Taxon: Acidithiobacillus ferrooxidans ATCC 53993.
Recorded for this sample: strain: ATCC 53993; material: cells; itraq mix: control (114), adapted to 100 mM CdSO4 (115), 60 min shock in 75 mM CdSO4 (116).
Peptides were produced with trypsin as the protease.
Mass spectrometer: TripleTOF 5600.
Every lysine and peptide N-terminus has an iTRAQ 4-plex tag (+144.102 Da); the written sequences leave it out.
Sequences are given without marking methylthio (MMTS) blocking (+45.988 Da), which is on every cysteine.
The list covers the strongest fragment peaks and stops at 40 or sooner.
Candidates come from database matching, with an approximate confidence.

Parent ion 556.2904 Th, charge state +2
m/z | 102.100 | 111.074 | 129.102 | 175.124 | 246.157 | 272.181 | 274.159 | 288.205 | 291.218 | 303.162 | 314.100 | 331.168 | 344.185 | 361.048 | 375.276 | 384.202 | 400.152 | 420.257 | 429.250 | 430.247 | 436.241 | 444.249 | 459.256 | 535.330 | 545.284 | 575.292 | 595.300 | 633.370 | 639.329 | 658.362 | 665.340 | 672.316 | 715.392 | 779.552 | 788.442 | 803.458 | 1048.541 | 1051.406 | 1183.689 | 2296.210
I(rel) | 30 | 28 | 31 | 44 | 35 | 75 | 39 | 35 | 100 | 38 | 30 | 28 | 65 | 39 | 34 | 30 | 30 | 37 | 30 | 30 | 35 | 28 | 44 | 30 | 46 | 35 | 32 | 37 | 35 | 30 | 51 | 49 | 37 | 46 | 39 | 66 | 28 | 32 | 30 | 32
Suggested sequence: EGVFDEK
Est. probability: 90%
Other candidates: none in contention
Modifications: only the fixed ones
Elemental formula: C44[13C]6H78N10[15N]2O16
Calculated mass: 1110.5801 Da
Precursor error: -12.4 ppm
Intensity explained: 15%
Bond coverage: 4 of 6
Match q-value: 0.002
Protein: Phosphoglycerate kinase (pgk, B5ERJ0)
Protein positions: 66-72
Order taken from the database: E1-G2, F4-D5
Fragment annotation:
291.218 → y1
420.257 → y2
331.168 → b2
430.247 → b3
246.157 → a1